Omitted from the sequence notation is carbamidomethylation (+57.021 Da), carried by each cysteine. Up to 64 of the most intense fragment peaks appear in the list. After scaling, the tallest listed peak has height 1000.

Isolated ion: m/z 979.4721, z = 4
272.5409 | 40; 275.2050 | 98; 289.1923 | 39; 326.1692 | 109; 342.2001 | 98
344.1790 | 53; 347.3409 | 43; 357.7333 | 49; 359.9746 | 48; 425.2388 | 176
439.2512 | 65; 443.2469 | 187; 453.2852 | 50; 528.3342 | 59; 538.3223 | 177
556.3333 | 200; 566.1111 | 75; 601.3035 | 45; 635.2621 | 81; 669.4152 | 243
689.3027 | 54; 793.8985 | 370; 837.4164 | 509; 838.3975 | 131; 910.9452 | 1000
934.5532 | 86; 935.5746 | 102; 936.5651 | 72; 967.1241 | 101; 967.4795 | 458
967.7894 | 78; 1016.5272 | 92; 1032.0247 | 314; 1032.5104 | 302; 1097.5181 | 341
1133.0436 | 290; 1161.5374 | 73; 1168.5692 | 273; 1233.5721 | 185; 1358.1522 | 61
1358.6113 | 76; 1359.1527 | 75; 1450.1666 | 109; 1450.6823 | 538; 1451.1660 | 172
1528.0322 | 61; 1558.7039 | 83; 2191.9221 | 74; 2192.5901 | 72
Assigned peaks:
| m/z | ion |
|---|---|
| 275.2050 | y2 |
| 793.8985 | y14(2+) |
| 837.4164 | y15(2+) |
| 910.9452 | y16(2+) |
| 967.4795 | y17(2+) |
| 1032.0247 | y18(2+) |
| 1097.5181 | y19(2+) |
| 1133.0436 | y20(2+) |
| 1168.5692 | y21(2+) |
| 1358.1522 | y24(2+) |
| 1450.1666 | y26(2+) |
| 967.1241 | y26(3+) |
| 342.2001 | b3 |
| 443.2469 | b4 |
| 556.3333 | b5 |
| 669.4152 | b6 |
| 1016.5272 | b9 |
| 1450.6823 | b13 |
| 425.2388 | b4-H2O |
| 538.3223 | b5-H2O |
| 528.3342 | a5 |
| 326.1692 | int. IET-H2O |
| 344.1790 | int. IET |
| 635.2621 | int. PSSYEA |
Peptide call: VIETLLMDTPSSYEAAMELFSPDQDMREAGAQLKK
Estimated probability: 90%
Mods: none; Elemental formula: C169H272N42O58S3; Calculated mass: 3913.8788 Da; Precursor mass error: -5.0 ppm; Explained intensity: 73%; Bonds covered: 16 of 34; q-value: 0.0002; From protein: Uteroglobin (SCGB1A1, P11684); Residues: 30-64; Protein's organism: Homo sapiens; Order taken from the database: V1-E3, M7-T9, P10-S11, S12-Y13, P22-L33

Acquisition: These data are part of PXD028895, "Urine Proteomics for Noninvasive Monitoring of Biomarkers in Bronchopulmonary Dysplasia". The sample originates from Homo sapiens. Experimental condition: material: urine; time: within 72 hours of birth; extract: MStern Blotting tryptic digest. The proteins had been digested by trypsin. Mass spectrometer: Q Exactive. Fragmentation method: HCD.